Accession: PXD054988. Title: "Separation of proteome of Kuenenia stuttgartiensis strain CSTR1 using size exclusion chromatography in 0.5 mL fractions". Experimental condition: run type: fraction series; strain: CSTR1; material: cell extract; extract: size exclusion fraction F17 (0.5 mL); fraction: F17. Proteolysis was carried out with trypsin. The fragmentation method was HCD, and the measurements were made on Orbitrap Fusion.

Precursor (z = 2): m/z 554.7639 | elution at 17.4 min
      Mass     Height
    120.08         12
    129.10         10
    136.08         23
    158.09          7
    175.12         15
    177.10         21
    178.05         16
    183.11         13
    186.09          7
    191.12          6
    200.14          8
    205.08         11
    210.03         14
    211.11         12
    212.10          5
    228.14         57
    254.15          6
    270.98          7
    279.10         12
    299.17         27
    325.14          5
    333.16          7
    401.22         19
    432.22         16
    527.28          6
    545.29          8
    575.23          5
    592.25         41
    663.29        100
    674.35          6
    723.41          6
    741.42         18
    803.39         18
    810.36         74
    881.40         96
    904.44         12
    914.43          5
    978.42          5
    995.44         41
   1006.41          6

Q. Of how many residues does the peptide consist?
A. 10 residues in total.

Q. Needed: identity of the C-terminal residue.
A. Arginine (R)

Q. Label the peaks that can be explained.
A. 663.29 is y6, 881.40 is y8, 810.36 is y7, 228.14 is b2, 592.25 is y5, 995.44 is y9, 299.17 is b3, 432.22 is y4, 175.12 is y1, 211.11 is b2-NH3, 120.08 is F immonium, 200.14 is a2, 158.09 is y1-NH3, 186.09 is int NA, 333.16 is int NAF, 575.23 is y5-NH3, 978.42 is y9-NH3

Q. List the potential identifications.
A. INAFAC(cam)GAER
P(correct): 99%

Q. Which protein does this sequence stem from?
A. Similar to NADH oxidase (kustd1906, Q1PZY3, Kuenenia stuttgartiensis), residues 165 to 174; the same sequence is also encoded elsewhere (other genes: 2).

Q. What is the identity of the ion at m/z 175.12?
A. m/z 175.12 is assigned as y1, that is, the last residue (R), charge 1+.

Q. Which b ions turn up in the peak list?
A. b2 and b3.

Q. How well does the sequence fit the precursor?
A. With a calculated m/z of 554.7638, the error comes to +0.1 ppm.